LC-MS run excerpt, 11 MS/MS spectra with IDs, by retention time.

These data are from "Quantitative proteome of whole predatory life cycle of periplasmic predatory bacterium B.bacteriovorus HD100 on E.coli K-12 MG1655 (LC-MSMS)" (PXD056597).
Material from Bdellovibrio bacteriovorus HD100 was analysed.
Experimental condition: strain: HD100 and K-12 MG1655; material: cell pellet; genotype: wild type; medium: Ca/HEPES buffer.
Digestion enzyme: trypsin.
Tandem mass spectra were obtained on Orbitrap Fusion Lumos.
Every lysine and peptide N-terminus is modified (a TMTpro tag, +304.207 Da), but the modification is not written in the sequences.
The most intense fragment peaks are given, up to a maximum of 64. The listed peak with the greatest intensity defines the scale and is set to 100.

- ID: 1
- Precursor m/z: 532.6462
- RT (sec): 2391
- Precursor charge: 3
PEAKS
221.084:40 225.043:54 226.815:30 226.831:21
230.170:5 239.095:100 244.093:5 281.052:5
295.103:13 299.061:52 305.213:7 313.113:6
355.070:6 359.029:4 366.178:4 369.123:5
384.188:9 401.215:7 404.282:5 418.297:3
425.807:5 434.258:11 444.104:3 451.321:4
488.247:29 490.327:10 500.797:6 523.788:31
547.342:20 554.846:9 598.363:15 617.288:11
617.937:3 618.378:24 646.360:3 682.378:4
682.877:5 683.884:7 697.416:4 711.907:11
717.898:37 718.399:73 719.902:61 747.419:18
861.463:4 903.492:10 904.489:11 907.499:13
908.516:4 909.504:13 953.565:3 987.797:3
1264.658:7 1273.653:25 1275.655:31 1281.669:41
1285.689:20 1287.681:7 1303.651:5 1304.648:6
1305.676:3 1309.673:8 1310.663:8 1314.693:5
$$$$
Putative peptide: LKEESPER (strong)
Matched peaks: tag ion 305.213; y3-17 384.188; y3 401.215; b1 418.297; b2^2+ 425.807; y4 488.247; b3^2+ 490.327; b4^2+ 554.846; b5^2+ 598.363; y5 617.288

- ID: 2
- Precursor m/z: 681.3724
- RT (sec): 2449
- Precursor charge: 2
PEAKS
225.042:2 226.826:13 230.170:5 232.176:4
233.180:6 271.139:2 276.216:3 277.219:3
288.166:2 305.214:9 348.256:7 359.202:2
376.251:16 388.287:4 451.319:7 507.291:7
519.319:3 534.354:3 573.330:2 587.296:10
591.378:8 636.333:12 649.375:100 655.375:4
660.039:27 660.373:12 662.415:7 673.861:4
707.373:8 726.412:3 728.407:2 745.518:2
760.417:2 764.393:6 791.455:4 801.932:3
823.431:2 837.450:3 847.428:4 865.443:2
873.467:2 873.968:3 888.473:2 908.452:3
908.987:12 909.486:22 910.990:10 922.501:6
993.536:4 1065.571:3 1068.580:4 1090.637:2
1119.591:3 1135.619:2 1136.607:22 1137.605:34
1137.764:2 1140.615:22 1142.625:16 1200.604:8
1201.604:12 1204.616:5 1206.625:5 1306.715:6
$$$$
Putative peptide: AMEAGM[Oxidation]K (strong)
Matched peaks: tag ion 305.214; a1 348.256; b1 376.251; y1 451.319; b2 507.291; y2-64 534.354; y3-64 591.378; b3 636.333; parent-64^2+ 649.375; y3 655.375; y4-64 662.415; b4 707.373; y4 726.412; b5 764.393; y5-64 791.455; y5-18 837.450; b6-64 847.428; y6-64 922.501

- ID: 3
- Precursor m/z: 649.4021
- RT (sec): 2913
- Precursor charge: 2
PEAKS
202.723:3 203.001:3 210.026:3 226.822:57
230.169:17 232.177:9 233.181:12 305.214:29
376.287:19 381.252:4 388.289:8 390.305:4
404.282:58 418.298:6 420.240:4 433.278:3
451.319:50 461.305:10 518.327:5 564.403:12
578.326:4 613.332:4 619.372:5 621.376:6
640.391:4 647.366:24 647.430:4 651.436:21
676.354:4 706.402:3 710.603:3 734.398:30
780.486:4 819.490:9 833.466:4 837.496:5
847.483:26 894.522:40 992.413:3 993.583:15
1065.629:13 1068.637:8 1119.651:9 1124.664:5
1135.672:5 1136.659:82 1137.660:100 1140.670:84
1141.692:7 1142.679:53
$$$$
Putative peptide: VGGESIK (very strong)
Matched peaks: tag ion 305.214; a1 376.287; b1 404.282; y1 451.319; b2 461.305; b3 518.327; y2 564.403; a4 619.372; parent-18^2+ 640.391; b4 647.366; y3 651.436; a5 706.402; b5 734.398; y4 780.486; y5-18 819.490; y5 837.496; b6 847.483; y6 894.522

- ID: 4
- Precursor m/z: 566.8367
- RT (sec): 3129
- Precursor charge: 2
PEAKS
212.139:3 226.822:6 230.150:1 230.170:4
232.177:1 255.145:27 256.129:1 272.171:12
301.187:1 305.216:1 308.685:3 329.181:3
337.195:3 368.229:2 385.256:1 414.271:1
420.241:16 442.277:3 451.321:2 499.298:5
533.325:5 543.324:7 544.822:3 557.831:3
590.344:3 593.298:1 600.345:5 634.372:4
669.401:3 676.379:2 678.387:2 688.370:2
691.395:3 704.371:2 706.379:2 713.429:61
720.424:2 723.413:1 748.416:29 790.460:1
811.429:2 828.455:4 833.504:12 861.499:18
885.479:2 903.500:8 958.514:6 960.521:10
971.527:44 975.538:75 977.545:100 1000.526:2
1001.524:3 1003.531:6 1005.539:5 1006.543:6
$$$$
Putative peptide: DITGGLPR (very strong)
Matched peaks: y2-17 255.145; y2 272.171; tag ion 305.216; internal ITGG 329.181; y3-17 368.229; y3 385.256; b1 420.241; y4 442.277; y5 499.298; b2 533.325; parent-18^2+ 557.831; y6 600.345; b3 634.372; b4 691.395; y7 713.429; a5 720.424; b5 748.416; a6 833.504; b6 861.499

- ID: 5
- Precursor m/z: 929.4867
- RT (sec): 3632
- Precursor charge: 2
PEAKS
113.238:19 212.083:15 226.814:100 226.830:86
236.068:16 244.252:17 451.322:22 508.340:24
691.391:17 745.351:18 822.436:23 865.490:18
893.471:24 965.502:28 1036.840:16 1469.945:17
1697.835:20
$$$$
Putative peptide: SELGMAPMNDGK (strong)
Matched peaks: y1 451.322; y2 508.340; b4 691.391; b5 822.436; b6 893.471; y6 965.502

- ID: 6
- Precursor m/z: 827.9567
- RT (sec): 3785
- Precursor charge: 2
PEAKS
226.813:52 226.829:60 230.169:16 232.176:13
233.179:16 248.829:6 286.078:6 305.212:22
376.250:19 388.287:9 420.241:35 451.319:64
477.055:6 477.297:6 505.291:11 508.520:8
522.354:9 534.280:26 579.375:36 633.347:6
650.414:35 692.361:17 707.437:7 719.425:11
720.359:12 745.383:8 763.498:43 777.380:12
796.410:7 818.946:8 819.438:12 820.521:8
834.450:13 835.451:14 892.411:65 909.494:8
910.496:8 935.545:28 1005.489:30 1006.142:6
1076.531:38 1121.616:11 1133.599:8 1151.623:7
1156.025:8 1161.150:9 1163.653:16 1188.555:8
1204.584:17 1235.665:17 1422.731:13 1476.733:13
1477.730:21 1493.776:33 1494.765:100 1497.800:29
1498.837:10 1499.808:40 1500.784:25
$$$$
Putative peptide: DNWGDLAQK (very strong)
Matched peaks: tag ion 305.212; b1 420.241; y1 451.319; b2 534.280; y2 579.375; y3 650.414; a3 692.361; b3 720.359; y4 763.498; b4 777.380; parent-18^2+ 818.946; parent-17^2+ 819.438; b5 892.411; y6 935.545; b6 1005.489; b7 1076.531; y7 1121.616; b8 1204.584; y8 1235.665
Likely co-fragmented peptide: ATLEDLGQAK, charge 2, m/z 827.49; its peaks: b2 477.297; y2 522.354; y4 707.437; b4 719.425; y5 820.521; b5 834.450

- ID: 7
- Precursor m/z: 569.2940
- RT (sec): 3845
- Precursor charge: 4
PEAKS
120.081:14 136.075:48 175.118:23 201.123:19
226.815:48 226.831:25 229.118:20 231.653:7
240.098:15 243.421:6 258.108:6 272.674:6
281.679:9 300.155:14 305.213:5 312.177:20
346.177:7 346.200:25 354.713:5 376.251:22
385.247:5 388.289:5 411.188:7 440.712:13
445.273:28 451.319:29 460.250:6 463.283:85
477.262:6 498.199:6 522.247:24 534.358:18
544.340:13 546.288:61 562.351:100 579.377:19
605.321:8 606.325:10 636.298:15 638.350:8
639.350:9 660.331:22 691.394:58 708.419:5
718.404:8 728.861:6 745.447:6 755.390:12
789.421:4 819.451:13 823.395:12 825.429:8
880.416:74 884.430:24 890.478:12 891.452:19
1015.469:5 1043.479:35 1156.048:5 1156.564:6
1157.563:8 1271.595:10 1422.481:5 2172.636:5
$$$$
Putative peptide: ASVEQAIDLYGYNPHHR (very strong)
Matched peaks: Imm-Y 136.075; y1 175.118; internal VE-28 201.123; internal VE 229.118; internal EQ-18 240.098; internal EQ 258.108; internal AID 300.155; tag ion 305.213; y2 312.177; b1 376.251; y7^2+ 440.712; b2-18 445.273; b2 463.283; internal YGYN 498.199; y8^2+ 522.247; a3 534.358; b3-18 544.340; y4 546.288; b3 562.351; y10^2+ 636.298; y5 660.331; b4 691.394; b5 819.451; y6 823.395; y7 880.416; y8 1043.479; y9 1156.564; y9 iso1 1157.563; y10 1271.595

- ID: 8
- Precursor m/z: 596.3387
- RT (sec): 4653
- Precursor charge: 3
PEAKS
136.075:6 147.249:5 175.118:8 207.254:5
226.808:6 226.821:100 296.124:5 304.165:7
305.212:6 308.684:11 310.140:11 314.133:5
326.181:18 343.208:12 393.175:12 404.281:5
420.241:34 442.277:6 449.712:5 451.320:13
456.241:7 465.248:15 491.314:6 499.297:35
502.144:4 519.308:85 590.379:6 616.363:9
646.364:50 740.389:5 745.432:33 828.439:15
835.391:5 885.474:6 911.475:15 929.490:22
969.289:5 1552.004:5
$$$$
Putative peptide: DVPPDTIVFGVPAR (very strong)
Matched peaks: y1 175.118; internal PDT-18 296.124; internal VFG 304.165; tag ion 305.212; internal PPD 310.140; internal PDT 314.133; y3-17 326.181; y3 343.208; b1 420.241; y4 442.277; a2 491.314; y5 499.297; b2 519.308; b3 616.363; y6 646.364; y7 745.432; b5 828.439; b6-18 911.475; b6 929.490

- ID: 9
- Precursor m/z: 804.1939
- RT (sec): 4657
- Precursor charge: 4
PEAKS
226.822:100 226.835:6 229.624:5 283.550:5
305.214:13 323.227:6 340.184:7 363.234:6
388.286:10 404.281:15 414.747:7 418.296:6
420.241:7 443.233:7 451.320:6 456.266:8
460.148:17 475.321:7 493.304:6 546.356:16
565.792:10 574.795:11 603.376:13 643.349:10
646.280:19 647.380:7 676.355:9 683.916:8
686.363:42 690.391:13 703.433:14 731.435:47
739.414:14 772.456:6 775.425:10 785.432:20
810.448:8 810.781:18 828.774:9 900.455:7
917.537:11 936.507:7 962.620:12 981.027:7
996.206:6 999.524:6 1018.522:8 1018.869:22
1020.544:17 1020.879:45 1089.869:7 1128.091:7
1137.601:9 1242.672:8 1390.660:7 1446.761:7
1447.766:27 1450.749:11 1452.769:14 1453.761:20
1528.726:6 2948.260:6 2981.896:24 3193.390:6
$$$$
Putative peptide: VAAGQPIEAIKHDEFVDVPPSMVR (strong)
Matched peaks: tag ion 305.214; internal PIE 340.184; b1 404.281; b2 475.321; b3 546.356; b4 603.376; y6 686.363; b5 731.435; y7 785.432; b17^3+ 810.448; b17^3+ iso1 810.781; y8 900.455; y9 999.524; y17-18^2+ 1128.091; y12 1390.660

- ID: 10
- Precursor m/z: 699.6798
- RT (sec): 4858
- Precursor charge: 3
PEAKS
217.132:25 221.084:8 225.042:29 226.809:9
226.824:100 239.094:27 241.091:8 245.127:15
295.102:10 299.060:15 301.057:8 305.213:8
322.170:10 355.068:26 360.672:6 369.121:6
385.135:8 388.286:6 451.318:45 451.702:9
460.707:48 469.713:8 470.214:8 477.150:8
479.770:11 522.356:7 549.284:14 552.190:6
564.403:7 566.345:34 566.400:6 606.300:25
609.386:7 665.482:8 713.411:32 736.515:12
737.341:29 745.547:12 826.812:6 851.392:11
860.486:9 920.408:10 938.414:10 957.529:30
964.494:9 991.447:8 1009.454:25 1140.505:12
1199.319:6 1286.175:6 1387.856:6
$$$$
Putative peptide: EDGMNSAMPFFDK (very strong)
Matched peaks: tag ion 305.213; y1 451.318; b2 549.284; y2 566.345; b3 606.300; y3 713.411; b4 737.341; b5 851.392; y4 860.486; b6-18 920.408; b6 938.414; y5 957.529; b7-18 991.447; b7 1009.454; b8 1140.505

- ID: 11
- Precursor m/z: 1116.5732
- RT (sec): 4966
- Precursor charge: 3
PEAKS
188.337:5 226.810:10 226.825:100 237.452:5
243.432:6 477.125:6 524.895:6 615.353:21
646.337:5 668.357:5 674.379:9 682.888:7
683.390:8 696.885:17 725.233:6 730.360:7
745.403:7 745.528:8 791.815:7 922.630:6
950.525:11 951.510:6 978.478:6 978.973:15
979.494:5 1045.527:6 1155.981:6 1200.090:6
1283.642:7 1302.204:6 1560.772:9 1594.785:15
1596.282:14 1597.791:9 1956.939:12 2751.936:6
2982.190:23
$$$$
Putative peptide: TFDKEYPPSDLYMSDLYGTEIVR (strong)
Matched peaks: b5^2+ 615.353; b3 668.357; y6 674.379; b6^2+ 696.885; b7^2+ 745.403; y8 950.525; b11^2+ 951.510; y17^2+ 978.478; y11 1283.642